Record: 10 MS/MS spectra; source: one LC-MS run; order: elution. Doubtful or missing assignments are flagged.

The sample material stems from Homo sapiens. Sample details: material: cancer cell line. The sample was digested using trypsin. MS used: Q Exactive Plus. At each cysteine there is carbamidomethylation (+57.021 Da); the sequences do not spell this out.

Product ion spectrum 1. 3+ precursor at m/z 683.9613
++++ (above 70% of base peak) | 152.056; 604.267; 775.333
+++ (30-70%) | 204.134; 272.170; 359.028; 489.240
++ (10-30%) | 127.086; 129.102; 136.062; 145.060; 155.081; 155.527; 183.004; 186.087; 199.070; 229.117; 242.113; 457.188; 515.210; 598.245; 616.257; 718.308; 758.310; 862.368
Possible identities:
#1 GPSGTDTVSGQSNSGNN(+0.98)GNNGK, fair
#2 GPSGTDTVSGQSNSGNNGNN(+0.98)GK, speculative
Peaks accounted for (first sequence): a2 127.086, y1-H2O 129.102, int SG 145.060, b2 155.081, int GQ 186.087, y2 204.134, b3 242.113, y5 489.240, b6 515.210, b7-H2O 598.245, y6 604.267, b7 616.257, y7 718.308, y8-NH3 758.310, y8 775.333, y9 862.368

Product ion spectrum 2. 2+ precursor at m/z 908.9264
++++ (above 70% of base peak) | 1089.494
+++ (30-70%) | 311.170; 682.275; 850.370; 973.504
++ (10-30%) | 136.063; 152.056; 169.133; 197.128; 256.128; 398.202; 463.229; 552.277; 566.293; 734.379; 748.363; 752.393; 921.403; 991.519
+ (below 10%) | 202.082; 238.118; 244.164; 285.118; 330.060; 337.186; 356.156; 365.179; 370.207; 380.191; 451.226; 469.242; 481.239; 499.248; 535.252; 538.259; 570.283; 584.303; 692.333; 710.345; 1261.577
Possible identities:
#1 SAPVNSTAPAAPAPSSS(+79.97)PK, tentative
#2 SAPVNSTAPAAPAPSS(+79.97)SPK, speculative
#3 SAPVNSTAPAAPAPS(+79.97)SSPK, speculative
Peaks accounted for (first sequence): int PV-CO 169.133, int PV 197.128, int NS 202.082, b3-H2O 238.118, y2 244.164, b3 256.128, int PVN 311.170, b4-H2O 337.186, int PVNS 398.202, b5-H2O 451.226, b5 469.242, int PVNST 499.248, b6-H2O 538.259, int PVNSTA 570.283, y6-H3PO4 584.303, y6 682.275, b8-H2O 710.345, y8-H3PO4 752.393, y8 850.370, y9 921.403, y11-H3PO4 991.519, y11 1089.494, y13 1261.577

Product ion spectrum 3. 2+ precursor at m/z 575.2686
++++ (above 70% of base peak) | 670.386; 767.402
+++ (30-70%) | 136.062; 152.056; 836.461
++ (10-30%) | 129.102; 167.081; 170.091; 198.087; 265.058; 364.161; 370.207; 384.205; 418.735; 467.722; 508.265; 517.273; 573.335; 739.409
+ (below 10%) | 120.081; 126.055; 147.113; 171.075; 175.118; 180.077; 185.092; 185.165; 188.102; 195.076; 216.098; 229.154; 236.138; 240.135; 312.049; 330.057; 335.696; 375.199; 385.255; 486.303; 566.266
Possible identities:
#1 QSPS(+79.97)PSTRPI, firm
Share of listed intensity explained: 50% | Order taken from the database: Q1-S2, P3-S4, P9-I10
Peaks accounted for: int SP-H2O 167.081, int SP 185.092, a2 188.102, b2-H2O 198.087, b2 216.098, y2 229.154, int PS(+79.97) 265.058, y6++ 335.696, y7-H3PO4++ 370.207, y3 385.255, y8-H3PO4++ 418.735, y8++ 467.722, y4 486.303, parent-H2O++ 566.266, y5 573.335, y6 670.386, y7-H3PO4 739.409, y8-H3PO4 836.461

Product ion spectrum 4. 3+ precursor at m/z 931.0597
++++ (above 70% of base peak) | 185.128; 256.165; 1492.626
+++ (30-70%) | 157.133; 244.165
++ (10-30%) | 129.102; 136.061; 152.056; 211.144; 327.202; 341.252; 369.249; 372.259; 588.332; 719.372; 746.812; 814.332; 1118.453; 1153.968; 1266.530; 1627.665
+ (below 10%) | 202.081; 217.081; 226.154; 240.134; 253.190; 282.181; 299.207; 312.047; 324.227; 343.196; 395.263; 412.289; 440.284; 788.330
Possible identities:
#1 ALALASSENSSST(+79.97)PEECEEMSEKPK, tentative
#2 ALALASS(+79.97)ENSSSTPEECEEMSEKPK, speculative
#3 ALALASSENSS(+79.97)STPEECEEMSEKPK, speculative
#4 ALALASSENS(+79.97)SSTPEECEEMSEKPK, speculative
Peaks accounted for (first sequence): y1-H2O 129.102, a2 157.133, b2 185.128, int NS 202.081, int SE 217.081, y2-H2O 226.154, y2 244.165, b3 256.165, a4 341.252, int ALAS 343.196, b4 369.249, y3 372.259, a5 412.289, b5 440.284, y5 588.332, y6 719.372, y12++ 746.812, y13-H3PO4++ 788.330, y10 1266.530, y12 1492.626

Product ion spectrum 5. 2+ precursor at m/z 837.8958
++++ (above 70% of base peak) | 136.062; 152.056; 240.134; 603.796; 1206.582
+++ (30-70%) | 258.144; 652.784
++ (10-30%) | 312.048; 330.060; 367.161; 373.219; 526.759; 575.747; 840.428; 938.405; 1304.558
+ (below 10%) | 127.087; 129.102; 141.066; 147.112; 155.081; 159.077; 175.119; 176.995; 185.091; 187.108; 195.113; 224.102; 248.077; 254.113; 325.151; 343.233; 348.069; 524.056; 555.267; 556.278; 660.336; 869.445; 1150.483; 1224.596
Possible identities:
#1 ASVLPGPDGNINS(+79.97)PTR, firm
Share of listed intensity explained: 63% | Order taken from the database: A1-S2, P5-G6, P7-D8, G9-S13, P14-T15
Peaks accounted for: int PG-CO 127.087, b2-H2O 141.066, int PG 155.081, b2 159.077, y1 175.119, int SV 187.108, b3-H2O 240.134, b3 258.144, int PGPD 367.161, y3 373.219, y10-H3PO4++ 526.759, y11-H3PO4++ 555.267, y5-H3PO4 556.278, y10++ 575.747, y12-H3PO4++ 603.796, y12++ 652.784, y13-H3PO4++ 660.336, y8-H3PO4 840.428, y8 938.405, y10 1150.483, y12-H3PO4 1206.582, y12 1304.558

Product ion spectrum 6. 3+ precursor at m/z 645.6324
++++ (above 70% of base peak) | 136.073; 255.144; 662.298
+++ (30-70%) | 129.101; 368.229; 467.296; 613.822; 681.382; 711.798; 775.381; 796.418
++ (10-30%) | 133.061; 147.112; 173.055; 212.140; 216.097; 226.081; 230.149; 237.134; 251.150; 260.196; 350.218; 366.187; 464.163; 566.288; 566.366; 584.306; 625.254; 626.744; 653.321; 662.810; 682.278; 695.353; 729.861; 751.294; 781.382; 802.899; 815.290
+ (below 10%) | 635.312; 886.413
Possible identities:
#1 KTS(+79.97)LDGSQNQDDVVLHV, good
#2 KT(+79.97)SLDGSQNQDDVVLHV, speculative
Share of listed intensity explained: 36% | Order taken from the database: K1-T2, S3-D5, S7-Q10, H16-V17
Peaks accounted for (first sequence): b2-H2O 212.140, b2 230.149, y2-H2O 237.134, y2 255.144, y3-H2O 350.218, y3 368.229, y4 467.296, y5 566.366, b6-H3PO4 584.306, b5 625.254, b6 682.278, b7-H2O 751.294, y7 796.418

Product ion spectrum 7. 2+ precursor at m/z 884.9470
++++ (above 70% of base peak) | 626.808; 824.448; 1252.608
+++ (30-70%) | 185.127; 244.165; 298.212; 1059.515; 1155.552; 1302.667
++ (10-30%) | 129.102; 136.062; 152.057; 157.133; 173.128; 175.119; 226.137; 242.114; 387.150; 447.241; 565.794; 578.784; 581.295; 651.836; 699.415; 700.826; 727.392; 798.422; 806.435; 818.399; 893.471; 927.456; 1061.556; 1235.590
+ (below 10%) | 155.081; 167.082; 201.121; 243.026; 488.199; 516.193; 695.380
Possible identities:
#1 AILAPGSPAS(+79.97)PPGSLEPK, good
Share of listed intensity explained: 52% | Order taken from the database: A1-I2, P5-S10, P12-E16, P17-K18
Peaks accounted for: y1-H2O 129.102, int PG 155.081, a2 157.133, int SL-CO 173.128, b2 185.127, int SL 201.121, int PGS 242.114, y2 244.165, b3 298.212, y9-H3PO4++ 447.241, int PPGSLE 581.295, y14-H3PO4++ 651.836, y14++ 700.826, y7 727.392, y8-H2O 806.435, y8 824.448, y9-H3PO4 893.471, y11-H3PO4 1061.556, y14-H3PO4 1302.667

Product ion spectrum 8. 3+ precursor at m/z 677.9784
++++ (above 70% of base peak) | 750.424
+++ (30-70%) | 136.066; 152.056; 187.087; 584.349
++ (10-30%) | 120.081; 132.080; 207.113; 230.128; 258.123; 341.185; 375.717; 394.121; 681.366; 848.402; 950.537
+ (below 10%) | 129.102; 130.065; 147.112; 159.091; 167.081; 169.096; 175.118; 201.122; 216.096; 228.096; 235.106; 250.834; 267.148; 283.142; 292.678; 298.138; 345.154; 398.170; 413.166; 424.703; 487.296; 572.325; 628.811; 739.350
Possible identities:
#1 AWSFYDDVTVPS(+79.97)PPSKR, good
Share of listed intensity explained: 61% | Order taken from the database: A1-W2, F4-V10, P11-S12, P14-K16
Peaks accounted for: imm(F) 120.081, imm(W) 159.091, y1 175.118, int VT 201.122, int SF-CO 207.113, a2 230.128, int SF 235.106, b2 258.123, y5++ 292.678, b3 345.154, y7-H3PO4++ 375.717, int YDD 394.121, int SFY 398.170, y7++ 424.703, y4 487.296, y5 584.349, y7-H3PO4 750.424, y7 848.402, y9-H3PO4 950.537

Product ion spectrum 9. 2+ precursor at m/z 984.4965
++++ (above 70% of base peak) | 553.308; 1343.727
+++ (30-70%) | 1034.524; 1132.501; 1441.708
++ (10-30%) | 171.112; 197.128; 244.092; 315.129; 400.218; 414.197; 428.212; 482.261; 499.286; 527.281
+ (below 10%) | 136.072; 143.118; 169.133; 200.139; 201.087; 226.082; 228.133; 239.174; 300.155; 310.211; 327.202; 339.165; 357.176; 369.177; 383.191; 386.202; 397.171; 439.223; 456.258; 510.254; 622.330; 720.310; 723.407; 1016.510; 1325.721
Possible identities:
#1 VAENIPVIPLSDS(+79.97)PPPSR, firm
Share of listed intensity explained: 89% | Order taken from the database: V1-A2, P6-V7, P9-D12, P15-R18
Peaks accounted for: a2 143.118, int PV-CO 169.133, b2 171.112, int PV 197.128, int NI-CO 200.139, int AE 201.087, int EN-H2O 226.082, int NI 228.133, int EN 244.092, b3 300.155, int IPV 310.211, int AEN 315.129, int ENI-H2O 339.165, int ENI 357.176, a4 386.202, b4-NH3 397.171, b4 414.197, int AENI 428.212, y4 456.258, a5 499.286, b5-NH3 510.254, b5 527.281, y5 553.308, y6-H3PO4 622.330, y6 720.310, b7 723.407, y10-H3PO4 1034.524, y10 1132.501, y13-H3PO4 1343.727, y13 1441.708

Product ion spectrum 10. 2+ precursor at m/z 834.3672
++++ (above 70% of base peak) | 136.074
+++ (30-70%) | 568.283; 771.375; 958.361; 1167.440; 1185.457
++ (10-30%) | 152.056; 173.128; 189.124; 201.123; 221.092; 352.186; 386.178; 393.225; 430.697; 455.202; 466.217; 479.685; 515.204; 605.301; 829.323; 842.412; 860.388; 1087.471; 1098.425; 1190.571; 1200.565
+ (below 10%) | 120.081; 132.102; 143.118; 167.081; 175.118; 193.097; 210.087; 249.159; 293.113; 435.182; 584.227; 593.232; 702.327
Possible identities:
#1 RNDS(+79.97)IYEASSLYGI, firm
Share of listed intensity explained: 64% | Order taken from the database: R1-D3, S4-Y6, S9-L11
Peaks accounted for: y1 132.102, imm(Y) 136.074, int SL-CO 173.128, y2 189.124, int YG-CO 193.097, int SL 201.123, int YG 221.092, int YE 293.113, y3 352.186, b3 386.178, b7-H3PO4++ 430.697, b4-H3PO4 455.202, b8-H3PO4++ 466.217, b7++ 479.685, b8++ 515.204, b5-H3PO4 568.283, b10-H2O++ 593.232, b6 829.323, b7-H3PO4 860.388, b7 958.361, b9-H2O 1098.425, b10-H2O 1185.457